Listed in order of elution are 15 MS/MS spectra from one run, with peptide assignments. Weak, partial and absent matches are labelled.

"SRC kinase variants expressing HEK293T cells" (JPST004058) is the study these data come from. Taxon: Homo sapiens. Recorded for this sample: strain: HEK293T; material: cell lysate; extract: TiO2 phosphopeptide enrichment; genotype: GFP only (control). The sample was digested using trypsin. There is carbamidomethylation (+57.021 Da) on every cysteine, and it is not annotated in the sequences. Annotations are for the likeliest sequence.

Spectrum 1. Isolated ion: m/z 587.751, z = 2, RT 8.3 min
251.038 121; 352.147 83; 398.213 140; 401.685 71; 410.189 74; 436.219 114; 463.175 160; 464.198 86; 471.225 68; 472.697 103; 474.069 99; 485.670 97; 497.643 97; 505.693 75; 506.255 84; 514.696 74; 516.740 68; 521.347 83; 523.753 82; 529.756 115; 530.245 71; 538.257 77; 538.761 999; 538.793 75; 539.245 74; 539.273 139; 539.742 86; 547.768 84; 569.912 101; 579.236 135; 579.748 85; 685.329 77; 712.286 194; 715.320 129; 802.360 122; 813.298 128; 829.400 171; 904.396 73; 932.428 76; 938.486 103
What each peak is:
mz,ion
813.298,b6
514.696,b8²⁺ +SQ
715.320,b6-H3PO4
802.360,b7-H3PO4
401.685,b7-H3PO4²⁺
505.693,b8-H2O²⁺
538.761,p-H3PO4²⁺
579.236,p-NH3²⁺
Peptide call: CRS[Phospho]SLESQK
P(correct): 50%
Alternatives: CRSS[Phospho]LESQK, probability 40%

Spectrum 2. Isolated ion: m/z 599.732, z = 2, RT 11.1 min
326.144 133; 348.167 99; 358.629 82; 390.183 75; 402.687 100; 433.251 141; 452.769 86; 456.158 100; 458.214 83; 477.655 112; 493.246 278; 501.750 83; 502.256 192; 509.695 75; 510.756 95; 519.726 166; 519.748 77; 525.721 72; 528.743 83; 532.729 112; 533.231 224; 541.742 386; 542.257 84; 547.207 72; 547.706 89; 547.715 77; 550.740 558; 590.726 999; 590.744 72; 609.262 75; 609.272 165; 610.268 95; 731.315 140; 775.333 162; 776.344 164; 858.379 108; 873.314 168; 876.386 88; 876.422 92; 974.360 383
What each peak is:
mz,ion
609.262,y5
873.314,y7 +PS[Phospho]
974.360,y8 +T
326.144,b3 +SHT
775.333,y7-H3PO4
876.386,y8-H3PO4
547.207,y9-H2O²⁺
547.706,y9-NH3²⁺
550.740,p-H3PO4²⁺
590.726,p-H2O²⁺
Peptide call: SHTPS[Phospho]PTS[Phospho]PK
P(correct): 70%
Alternatives: SHTPS[Phospho]PT[Phospho]SPK, probability 15%

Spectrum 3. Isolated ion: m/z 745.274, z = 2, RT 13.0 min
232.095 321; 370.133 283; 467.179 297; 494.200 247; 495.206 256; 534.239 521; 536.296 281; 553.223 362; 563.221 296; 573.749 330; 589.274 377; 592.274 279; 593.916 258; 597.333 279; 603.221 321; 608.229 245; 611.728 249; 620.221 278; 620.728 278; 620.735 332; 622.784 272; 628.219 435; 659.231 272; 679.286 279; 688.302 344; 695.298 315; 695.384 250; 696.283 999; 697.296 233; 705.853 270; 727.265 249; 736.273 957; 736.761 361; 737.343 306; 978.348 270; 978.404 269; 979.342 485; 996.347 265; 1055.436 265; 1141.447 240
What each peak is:
mz,ion
534.239,y4
697.296,y5 +Y
978.348,y8 +GGS[Phospho]
620.221,y11²⁺ +SSS
679.286,y5-H2O
1141.447,y11-H3PO4
608.229,b7-H2O
696.283,p-H3PO4²⁺
736.273,p-H2O²⁺
736.761,p-NH3²⁺
232.095,internal SSG
620.728,y11²⁺ isotope
Peptide call: YSSSSGGS[Phospho]YEEEK
P(correct): 40%
Alternatives: YSSS[Phospho]SGGSYEEEK, probability 20%; YSSSS[Phospho]GGSYEEEK, probability 15%; YSS[Phospho]SSGGSYEEEK, probability 5%

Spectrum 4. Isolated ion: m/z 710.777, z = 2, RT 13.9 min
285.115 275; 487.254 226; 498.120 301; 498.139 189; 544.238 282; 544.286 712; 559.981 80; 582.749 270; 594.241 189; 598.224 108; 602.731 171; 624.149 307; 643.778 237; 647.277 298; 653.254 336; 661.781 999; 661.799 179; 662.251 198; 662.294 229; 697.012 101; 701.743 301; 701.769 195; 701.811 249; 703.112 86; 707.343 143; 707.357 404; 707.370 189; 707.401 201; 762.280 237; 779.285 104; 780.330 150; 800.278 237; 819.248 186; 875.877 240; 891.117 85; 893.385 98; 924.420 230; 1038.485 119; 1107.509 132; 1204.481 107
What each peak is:
mz,ion
487.254,y5
544.286,y6 +G
707.343,y7 +Y
1204.481,y12
602.731,y12²⁺
779.285,b8-H3PO4
661.781,p-H3PO4²⁺
701.769,p-H2O²⁺
Peptide call: SESGGS[Phospho]EYGTGPGR
P(correct): 60%
Alternatives: SES[Phospho]GGSEYGTGPGR, probability 25%; S[Phospho]ESGGSEYGTGPGR, probability 5%

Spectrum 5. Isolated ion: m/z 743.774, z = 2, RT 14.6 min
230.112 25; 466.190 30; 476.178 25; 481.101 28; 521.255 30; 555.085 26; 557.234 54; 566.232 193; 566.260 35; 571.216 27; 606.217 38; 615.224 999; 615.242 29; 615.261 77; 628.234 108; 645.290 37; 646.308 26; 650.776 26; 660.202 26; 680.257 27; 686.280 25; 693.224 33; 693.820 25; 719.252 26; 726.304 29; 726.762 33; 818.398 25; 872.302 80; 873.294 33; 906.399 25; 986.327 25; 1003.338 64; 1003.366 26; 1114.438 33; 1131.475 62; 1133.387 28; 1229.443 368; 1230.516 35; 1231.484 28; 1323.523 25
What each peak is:
mz,ion
628.234,y5
872.302,y7 +ED
1003.338,y8 +M
1229.443,y10 +PE
615.224,y10²⁺
615.242,b5
645.290,y6-H3PO4
986.327,y8-NH3
1131.475,y10-H3PO4
566.232,y10-H3PO4²⁺
606.217,y10-H2O²⁺
466.190,b4-H2O
230.112,a2
Peptide call: EQPEMEDANS[Phospho]EK
P(correct): 90%

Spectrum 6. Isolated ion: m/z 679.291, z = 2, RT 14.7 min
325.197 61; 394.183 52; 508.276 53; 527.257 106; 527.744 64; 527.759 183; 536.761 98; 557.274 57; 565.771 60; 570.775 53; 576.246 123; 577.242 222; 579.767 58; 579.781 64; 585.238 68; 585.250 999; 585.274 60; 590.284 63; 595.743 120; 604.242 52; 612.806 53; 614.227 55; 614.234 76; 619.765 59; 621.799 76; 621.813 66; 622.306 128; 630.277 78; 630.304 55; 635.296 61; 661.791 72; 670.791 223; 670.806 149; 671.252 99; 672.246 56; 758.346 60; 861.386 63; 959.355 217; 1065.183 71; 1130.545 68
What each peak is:
mz,ion
614.227,y5
671.252,y6 +G
959.355,y9 +NSS
585.250,y11²⁺ +PL
861.386,y9-H3PO4
576.246,y11-H2O²⁺
579.781,y12-H3PO4²⁺
619.765,y12-H2O²⁺
630.304,p-H3PO4²⁺
670.791,p-NH3²⁺
Peptide call: TSPLNSSGSS[Phospho]QGR
P(correct): 50%
Alternatives: TSPLNSSGS[Phospho]SQGR, probability 40%

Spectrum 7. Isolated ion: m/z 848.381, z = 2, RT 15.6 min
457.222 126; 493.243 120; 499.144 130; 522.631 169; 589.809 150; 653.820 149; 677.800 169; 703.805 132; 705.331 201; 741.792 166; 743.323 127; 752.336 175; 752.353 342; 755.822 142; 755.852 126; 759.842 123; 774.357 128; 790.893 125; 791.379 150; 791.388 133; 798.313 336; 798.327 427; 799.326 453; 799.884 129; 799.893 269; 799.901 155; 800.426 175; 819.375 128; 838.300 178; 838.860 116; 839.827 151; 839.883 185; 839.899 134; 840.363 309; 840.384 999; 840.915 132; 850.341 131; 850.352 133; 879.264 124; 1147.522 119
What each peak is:
mz,ion
705.331,b6
1147.522,b10
752.336,b14²⁺
774.357,b7-H2O
653.820,b13-H3PO4²⁺
743.323,b14-H2O²⁺
Peptide call: SKS[Phospho]PPKSPEEEGAVSS
P(correct): 60%
Alternatives: SKSPPKS[Phospho]PEEEGAVSS, probability 15%; S[Phospho]KSPPKSPEEEGAVSS, probability 15%

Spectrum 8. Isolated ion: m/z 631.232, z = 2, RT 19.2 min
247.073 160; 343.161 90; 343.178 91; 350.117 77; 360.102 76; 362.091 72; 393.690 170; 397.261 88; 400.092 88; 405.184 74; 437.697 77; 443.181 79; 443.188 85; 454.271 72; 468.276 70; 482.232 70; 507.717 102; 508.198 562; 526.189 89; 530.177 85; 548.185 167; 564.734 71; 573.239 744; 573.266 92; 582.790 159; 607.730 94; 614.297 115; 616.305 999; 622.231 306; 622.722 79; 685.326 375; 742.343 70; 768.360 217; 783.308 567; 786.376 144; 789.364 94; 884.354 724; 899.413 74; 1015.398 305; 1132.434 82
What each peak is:
mz,ion
616.305,y5
783.308,y6 +S[Phospho]
884.354,y7 +T
1015.398,y8 +M
508.198,y8²⁺
247.073,b2 +MD
685.326,y6-H3PO4
343.161,y6-H3PO4²⁺
786.376,y7-H3PO4
393.690,y7-H3PO4²⁺
360.102,b3-H2O
548.185,b5-H3PO4
350.117,a3
622.231,p-H2O²⁺
622.722,p-NH3²⁺
400.092,internal MTS[Phospho]
Peptide call: MDMTS[Phospho]PEQSR
P(correct): 90%

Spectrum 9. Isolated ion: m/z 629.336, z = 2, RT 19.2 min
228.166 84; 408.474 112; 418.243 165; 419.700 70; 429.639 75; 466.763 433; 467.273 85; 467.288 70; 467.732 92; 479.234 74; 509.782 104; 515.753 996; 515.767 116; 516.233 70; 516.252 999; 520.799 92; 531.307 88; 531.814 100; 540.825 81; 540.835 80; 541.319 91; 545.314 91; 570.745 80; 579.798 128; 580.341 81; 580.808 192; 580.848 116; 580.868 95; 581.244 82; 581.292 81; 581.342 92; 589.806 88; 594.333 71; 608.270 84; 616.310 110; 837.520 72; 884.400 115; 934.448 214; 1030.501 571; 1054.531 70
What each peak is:
mz,ion
1030.501,y9
515.753,y9²⁺
579.798,y10²⁺ +K
228.166,b2 +VK
418.243,y8-H3PO4²⁺
466.763,y9-H3PO4²⁺
580.341,p-H3PO4²⁺
516.252,y9²⁺ isotope
580.848,p-H3PO4²⁺ isotope
Peptide call: VKPPPQIS[Phospho]PSK
P(correct): 60%
Alternatives: VKPPPQISPS[Phospho]K, probability 30%

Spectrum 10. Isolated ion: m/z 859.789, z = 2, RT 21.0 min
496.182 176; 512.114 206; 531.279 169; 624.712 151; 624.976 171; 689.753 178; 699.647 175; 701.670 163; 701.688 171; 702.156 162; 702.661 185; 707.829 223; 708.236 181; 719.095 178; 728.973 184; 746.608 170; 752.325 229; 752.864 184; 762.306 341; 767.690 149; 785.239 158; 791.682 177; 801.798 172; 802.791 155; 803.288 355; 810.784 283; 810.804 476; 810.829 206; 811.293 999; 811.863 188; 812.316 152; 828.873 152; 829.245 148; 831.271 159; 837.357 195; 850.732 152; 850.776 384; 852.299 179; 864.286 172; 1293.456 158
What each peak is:
mz,ion
496.182,y4-H2O
810.804,p-H3PO4²⁺
850.776,p-H2O²⁺
Peptide call: NFDEES[Phospho]NASMS[Phospho]TAR
P(correct): 20%
Alternatives: NFDEES[Phospho]NAS[Phospho]MSTAR, probability 15%; NFDEES[Phospho]NASMST[Phospho]AR, probability 10%; NFDEESNAS[Phospho]MS[Phospho]TAR, probability 10%

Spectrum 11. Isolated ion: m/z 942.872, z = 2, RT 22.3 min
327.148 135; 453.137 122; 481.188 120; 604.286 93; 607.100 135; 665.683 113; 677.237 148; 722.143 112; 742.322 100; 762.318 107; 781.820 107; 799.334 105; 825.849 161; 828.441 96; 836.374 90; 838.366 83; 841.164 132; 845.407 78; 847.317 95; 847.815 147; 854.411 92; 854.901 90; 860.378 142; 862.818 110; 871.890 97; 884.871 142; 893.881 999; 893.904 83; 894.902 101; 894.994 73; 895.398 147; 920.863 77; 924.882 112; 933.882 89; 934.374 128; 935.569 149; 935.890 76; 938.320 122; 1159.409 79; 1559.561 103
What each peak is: none
Peptide call: unknown

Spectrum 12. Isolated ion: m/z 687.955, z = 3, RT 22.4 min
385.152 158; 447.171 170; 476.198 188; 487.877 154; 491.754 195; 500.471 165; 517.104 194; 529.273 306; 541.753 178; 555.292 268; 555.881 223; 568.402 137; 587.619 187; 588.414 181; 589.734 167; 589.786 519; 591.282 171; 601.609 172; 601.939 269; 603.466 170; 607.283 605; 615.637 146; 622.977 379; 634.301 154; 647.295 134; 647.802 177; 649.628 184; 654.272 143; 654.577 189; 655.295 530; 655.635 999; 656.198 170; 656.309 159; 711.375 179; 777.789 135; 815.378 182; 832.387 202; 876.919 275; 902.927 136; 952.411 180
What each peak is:
mz,ion
529.273,y4
476.198,y8²⁺
589.786,y10²⁺ +VK
647.295,y11²⁺ +D
832.387,y14²⁺ +QEL
656.198,b6
655.295,p-H3PO4³⁺
647.802,y11²⁺ isotope
655.635,p-H3PO4³⁺ isotope
Peptide call: S[Phospho]GSSQELDVKPSAS[Phospho]PQER
P(correct): 40%
Alternatives: SGSS[Phospho]QELDVKPSAS[Phospho]PQER, probability 20%; SGS[Phospho]SQELDVKPSAS[Phospho]PQER, probability 15%; S[Phospho]GSSQELDVKPS[Phospho]ASPQER, probability 5%

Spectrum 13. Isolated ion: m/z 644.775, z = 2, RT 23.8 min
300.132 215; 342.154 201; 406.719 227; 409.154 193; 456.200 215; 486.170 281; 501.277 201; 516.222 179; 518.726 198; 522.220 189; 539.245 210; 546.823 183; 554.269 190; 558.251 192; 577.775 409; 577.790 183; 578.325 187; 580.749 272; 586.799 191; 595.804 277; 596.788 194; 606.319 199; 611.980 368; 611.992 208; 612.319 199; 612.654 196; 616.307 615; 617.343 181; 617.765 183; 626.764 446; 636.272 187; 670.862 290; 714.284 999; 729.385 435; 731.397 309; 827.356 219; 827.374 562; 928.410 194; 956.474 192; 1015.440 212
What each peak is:
mz,ion
486.170,y4
714.284,y6 +DL
827.374,y7 +L
928.410,y8 +T
1015.440,y9 +S
501.277,y5-H3PO4
616.307,y6-H3PO4
729.385,y7-H3PO4
456.200,y8-NH3²⁺
636.272,p-NH3²⁺
Peptide call: ESGSTLDLS[Phospho]GSR
P(correct): 60%
Alternatives: ESGSTLDLSGS[Phospho]R, probability 40%

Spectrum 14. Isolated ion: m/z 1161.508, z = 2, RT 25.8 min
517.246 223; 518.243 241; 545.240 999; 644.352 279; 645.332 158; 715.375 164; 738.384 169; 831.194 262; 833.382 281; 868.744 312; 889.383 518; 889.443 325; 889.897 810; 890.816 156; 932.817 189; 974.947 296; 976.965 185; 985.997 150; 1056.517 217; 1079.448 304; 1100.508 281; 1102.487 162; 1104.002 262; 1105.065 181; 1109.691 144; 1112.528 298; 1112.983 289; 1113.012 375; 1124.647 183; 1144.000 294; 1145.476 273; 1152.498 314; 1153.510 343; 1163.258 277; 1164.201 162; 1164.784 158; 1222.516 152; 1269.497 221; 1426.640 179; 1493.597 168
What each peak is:
mz,ion
715.375,y7
1222.516,y11
889.383,y16²⁺
545.240,b5
1100.508,b10
1493.597,b13 +S[Phospho]PE
517.246,a5
1112.528,p-H3PO4²⁺
1152.498,p-H2O²⁺
Peptide call: NEMGIPQQTTS[Phospho]PENAGPQNTK
P(correct): 55%

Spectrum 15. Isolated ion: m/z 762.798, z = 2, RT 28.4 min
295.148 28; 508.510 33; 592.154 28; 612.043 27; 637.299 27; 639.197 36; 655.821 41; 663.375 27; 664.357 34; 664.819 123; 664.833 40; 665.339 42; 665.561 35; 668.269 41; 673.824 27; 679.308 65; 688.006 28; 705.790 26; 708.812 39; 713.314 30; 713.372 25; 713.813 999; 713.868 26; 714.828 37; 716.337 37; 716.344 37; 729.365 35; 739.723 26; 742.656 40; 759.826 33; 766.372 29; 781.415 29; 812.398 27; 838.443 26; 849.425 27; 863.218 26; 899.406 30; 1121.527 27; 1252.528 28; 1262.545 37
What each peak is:
mz,ion
679.308,y12²⁺
713.813,p-H3PO4²⁺
Peptide call: S[Phospho]RSGEGEVS[Phospho]GLMR
P(correct): 35%
Alternatives: S[Phospho]RS[Phospho]GEGEVSGLMR, probability 15%; SRS[Phospho]GEGEVS[Phospho]GLMR, probability 5%